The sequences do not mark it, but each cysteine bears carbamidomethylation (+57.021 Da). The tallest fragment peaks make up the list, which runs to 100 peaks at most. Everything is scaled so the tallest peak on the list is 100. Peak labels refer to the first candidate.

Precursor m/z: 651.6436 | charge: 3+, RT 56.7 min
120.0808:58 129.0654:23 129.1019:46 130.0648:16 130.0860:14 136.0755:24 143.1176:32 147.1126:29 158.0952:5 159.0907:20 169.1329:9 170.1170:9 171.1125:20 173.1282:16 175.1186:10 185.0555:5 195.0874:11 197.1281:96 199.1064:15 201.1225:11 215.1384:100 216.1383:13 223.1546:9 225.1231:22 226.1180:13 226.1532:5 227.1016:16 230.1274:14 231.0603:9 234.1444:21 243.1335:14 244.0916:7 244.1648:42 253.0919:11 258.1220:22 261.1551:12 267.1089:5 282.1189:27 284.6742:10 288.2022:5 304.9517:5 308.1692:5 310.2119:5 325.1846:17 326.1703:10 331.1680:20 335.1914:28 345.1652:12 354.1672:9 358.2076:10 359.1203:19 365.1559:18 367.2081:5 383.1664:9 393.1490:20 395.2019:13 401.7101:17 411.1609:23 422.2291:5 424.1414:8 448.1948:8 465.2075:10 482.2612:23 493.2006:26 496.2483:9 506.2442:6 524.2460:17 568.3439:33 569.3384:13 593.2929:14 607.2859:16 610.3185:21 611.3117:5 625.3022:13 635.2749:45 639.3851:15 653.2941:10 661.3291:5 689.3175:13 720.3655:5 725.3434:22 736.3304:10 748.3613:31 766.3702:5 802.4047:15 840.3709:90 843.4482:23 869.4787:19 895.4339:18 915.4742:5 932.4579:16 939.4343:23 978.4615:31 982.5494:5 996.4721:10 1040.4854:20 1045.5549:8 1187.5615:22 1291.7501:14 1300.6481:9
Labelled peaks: 147.11: y(1)+; 234.14: y(2)+; 335.19: y(3)+; 482.26: y(4)+; 610.32: y(5)+; 725.34: y(6)+; 840.37: y(7)+; 939.43: y(8)+; 1040.49: y(9)+; 1187.56: y(10)+; 1300.65: y(11)+; 243.13: b(2)+; 653.29: b(6)+; 766.37: b(7)+; 736.33: b(13)++; 129.10: y(1)-H2O+; 130.09: y(1)-NH3+; 593.29: y(5)-NH3+; 225.12: b(2)-H2O+; 354.17: b(3)-H2O+; 635.27: b(6)-H2O+; 748.36: b(7)-H2O+; 895.43: b(8)-H2O+; 996.47: b(9)-H2O+; 215.14: a(2)+; 282.12: int(SGH); 308.17: int(GHI); 359.12: int(N[Deamidated]DQ); 395.20: int(SGHI); 411.16: int(ESGH); 120.08: immonium F
Top hit: EIESGHIFTVN[Deamidated]DQFTSK
P(correct): 0.99
Other contenders: none found
Elemental formula: C86H129N21O31
Calculated mass: 1951.9163 Da
Explained intensity: 44%
Bonds covered: 12 of 16
Order not shown by the fragments: E1-I2, E3-H6

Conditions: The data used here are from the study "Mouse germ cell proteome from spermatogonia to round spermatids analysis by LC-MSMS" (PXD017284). Material from Mus musculus was analysed. Sample conditions: material: male germ cells; time: round spermatids; fraction: fraction 1. Proteins were digested with trypsin. These are HCD spectra acquired on Q Exactive HF.